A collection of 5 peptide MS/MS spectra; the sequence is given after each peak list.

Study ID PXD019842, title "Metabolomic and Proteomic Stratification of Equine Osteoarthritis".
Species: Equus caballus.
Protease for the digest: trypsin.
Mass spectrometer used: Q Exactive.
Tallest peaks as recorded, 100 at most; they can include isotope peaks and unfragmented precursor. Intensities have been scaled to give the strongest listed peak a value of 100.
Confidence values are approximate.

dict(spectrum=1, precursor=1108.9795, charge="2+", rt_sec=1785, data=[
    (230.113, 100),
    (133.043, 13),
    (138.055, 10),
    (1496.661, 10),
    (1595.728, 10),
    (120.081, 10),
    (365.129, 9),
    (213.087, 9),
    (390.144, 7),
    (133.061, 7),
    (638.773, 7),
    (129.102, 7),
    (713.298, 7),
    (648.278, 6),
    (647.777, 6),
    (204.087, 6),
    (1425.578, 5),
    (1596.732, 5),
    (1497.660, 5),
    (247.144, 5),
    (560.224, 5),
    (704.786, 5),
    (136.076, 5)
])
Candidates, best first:
* QC(+57.02)RDLGSFSENMVVFGC(+57.02)PN: 90%
Precursor mass error: -0.2 ppm
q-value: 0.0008
Identified fragments: 120.081 = Imm-F, 133.043 = Imm-C(cam), 133.061 = y1, 213.087 = y2-NH3, 230.113 = y2, 247.144 = int(VF), 365.129 = int(FGC(+57.02)), 390.144 = y3, 560.224 = b4, 638.773 = b11-H2O^2, 647.777 = b11^2, 648.278 = b11^2 M+1, 704.786 = b12-NH3^2, 713.298 = b12^2, 1425.578 = b12

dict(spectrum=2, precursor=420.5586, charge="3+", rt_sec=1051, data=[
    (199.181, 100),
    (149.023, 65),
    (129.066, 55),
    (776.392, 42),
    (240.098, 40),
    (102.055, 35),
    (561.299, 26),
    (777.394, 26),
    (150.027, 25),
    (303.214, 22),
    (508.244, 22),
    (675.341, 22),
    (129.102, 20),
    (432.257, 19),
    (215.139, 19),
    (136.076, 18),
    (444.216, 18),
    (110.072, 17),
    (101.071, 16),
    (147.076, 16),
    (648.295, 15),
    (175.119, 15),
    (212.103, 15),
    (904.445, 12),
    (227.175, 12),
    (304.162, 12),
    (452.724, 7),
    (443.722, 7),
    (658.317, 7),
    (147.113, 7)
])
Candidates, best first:
* QQTDILEKER: 90%
Precursor mass error: +1.8 ppm
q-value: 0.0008
Identified fragments: 101.071 = a1, 102.055 = Imm-E, 175.119 = y1, 240.098 = b2-NH3, 304.162 = y2, 432.257 = y3, 561.299 = y4

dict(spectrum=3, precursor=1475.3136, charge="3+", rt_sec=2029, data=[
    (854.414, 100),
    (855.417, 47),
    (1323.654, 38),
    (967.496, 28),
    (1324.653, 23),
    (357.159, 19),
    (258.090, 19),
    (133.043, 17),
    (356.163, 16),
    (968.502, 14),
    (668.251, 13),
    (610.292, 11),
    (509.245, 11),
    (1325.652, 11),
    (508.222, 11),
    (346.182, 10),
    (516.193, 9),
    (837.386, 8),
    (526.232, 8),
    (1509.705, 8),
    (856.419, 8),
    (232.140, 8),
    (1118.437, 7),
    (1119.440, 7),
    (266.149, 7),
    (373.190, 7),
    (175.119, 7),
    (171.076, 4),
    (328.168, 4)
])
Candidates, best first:
* (-17.03)-QMLC(+57.02)TC(+57.02)LGNGVSC(+57.02)QETAVTQTYGGNSNGEPC(+57.02)VLPFTYNGR: 90%
Precursor mass error: +2.7 ppm
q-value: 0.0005
Identified fragments: 133.043 = Imm-C(cam), 175.119 = y1, 232.140 = y2, 258.090 = int(PC(+57.02)), 328.168 = a3, 346.182 = y3, 356.163 = b3, 357.159 = int(PC(+57.02)V), 373.190 = int(C(+57.02)VL), 509.245 = y4, 516.193 = b4, 526.232 = int(FTYN), 610.292 = y5, 837.386 = y7-NH3, 854.414 = y7, 855.417 = y7 M+1, 856.419 = y7 M+2, 967.496 = y8, 968.502 = y8 M+1, 1118.437 = b10, 1119.440 = b10 M+1, 1323.654 = y11, 1324.653 = y11 M+1, 1325.652 = y11 M+2, 1509.705 = y13

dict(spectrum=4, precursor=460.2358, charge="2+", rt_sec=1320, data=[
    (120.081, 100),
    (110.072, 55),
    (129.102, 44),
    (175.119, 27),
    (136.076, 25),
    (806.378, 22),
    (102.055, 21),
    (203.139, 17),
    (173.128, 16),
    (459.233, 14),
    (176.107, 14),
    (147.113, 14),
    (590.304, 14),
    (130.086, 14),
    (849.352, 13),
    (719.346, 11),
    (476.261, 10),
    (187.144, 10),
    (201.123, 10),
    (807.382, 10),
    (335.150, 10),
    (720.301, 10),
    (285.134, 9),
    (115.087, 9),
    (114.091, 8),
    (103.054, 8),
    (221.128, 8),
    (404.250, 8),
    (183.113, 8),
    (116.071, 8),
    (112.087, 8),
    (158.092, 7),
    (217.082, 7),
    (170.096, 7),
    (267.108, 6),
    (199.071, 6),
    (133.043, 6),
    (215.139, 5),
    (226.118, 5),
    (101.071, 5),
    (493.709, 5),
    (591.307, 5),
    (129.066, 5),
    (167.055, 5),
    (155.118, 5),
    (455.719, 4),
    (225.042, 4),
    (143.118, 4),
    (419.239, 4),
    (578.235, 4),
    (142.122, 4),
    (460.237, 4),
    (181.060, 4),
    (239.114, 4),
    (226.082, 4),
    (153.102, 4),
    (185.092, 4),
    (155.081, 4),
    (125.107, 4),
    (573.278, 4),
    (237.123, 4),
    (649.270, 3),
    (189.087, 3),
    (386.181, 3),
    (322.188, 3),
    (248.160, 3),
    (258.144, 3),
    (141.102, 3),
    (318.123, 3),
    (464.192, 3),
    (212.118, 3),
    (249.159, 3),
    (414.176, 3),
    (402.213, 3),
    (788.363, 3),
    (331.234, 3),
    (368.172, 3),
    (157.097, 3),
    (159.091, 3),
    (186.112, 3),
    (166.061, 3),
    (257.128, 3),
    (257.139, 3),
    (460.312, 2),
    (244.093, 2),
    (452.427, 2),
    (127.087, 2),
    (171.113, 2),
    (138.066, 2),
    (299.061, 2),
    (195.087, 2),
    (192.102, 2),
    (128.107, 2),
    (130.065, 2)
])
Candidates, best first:
* LSENGPFR: 98%
Precursor mass error: +1.2 ppm
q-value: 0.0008
Identified fragments: 102.055 = Imm-E, 112.087 = Imm-R-NH3, 120.081 = Imm-F, 158.092 = y1-NH3, 173.128 = a2, 175.119 = y1, 183.113 = b2-H2O, 201.123 = b2, 322.188 = y2, 402.213 = y3-NH3, 419.239 = y3, 460.237 = precursor^2, 476.261 = y4, 573.278 = y5-NH3, 590.304 = y5, 591.307 = y5 M+1, 719.346 = y6, 788.363 = y7-H2O, 806.378 = y7, 807.382 = y7 M+1
Probable second peptide in the scan: FTFHEAANEC(+57.02)R/3 at m/z 461.20, with 335.150 = y2, 464.192 = y3, 578.235 = y4, 649.270 = y5, 849.352 = y7

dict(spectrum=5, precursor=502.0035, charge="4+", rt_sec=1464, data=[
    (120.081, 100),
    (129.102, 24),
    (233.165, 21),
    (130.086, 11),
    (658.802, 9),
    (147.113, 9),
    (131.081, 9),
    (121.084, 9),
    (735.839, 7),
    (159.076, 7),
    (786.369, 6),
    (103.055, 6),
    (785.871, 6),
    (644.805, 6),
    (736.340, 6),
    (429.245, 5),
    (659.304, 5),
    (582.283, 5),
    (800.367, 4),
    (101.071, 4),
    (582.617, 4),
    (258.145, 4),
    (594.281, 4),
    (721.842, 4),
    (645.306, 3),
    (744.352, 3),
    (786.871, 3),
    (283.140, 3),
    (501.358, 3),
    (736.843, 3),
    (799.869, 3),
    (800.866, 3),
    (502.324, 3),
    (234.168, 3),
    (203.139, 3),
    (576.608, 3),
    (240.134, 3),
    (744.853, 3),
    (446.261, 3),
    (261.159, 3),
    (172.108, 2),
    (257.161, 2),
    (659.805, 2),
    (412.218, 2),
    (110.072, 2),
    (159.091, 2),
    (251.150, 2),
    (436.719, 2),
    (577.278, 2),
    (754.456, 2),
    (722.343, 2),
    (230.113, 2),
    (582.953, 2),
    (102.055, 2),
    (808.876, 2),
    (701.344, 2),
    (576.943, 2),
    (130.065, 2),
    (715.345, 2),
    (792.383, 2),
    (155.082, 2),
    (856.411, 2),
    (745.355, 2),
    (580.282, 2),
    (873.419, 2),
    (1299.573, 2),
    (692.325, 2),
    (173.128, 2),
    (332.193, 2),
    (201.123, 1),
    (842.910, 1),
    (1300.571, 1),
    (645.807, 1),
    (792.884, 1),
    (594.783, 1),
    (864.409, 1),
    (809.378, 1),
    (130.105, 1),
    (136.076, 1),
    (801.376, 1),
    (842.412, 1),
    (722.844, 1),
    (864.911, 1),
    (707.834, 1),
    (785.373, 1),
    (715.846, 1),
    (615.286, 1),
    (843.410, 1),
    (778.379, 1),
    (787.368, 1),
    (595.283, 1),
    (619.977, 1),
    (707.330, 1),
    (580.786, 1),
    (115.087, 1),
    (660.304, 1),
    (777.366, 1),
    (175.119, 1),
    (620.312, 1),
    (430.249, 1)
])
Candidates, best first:
* FLSAATDRNRWEEPGQK: 99%
Precursor mass error: +1.8 ppm
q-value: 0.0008
Identified fragments: 101.071 = Imm-Q, 102.055 = Imm-E, 120.081 = Imm-F, 121.084 = Imm-F M+1, 129.102 = y1-H2O, 130.086 = y1-NH3, 130.105 = y1-H2O M+1, 131.081 = int(SA-CO), 147.113 = y1, 155.082 = int(PG), 159.076 = int(SA), 159.091 = Imm-W, 173.128 = int(LS-CO), 201.123 = int(LS), 230.113 = int(SAA), 233.165 = a2, 234.168 = a2 M+1, 257.161 = y2-H2O, 258.145 = y2-NH3, 261.159 = b2, 283.140 = int(PGQ), 332.193 = y3, 412.218 = y4-NH3, 429.245 = y4, 430.249 = y4 M+1, 582.283 = y15^3, 582.617 = y15^3 M+1, 582.953 = y15^3 M+2, 619.977 = y16^3, 620.312 = y16^3 M+1, 715.345 = b12-H2O^2, 715.846 = b12-H2O^2 M+1, 785.373 = y13-NH3^2, 864.409 = y15-NH3^2, 864.911 = y15-NH3^2 M+1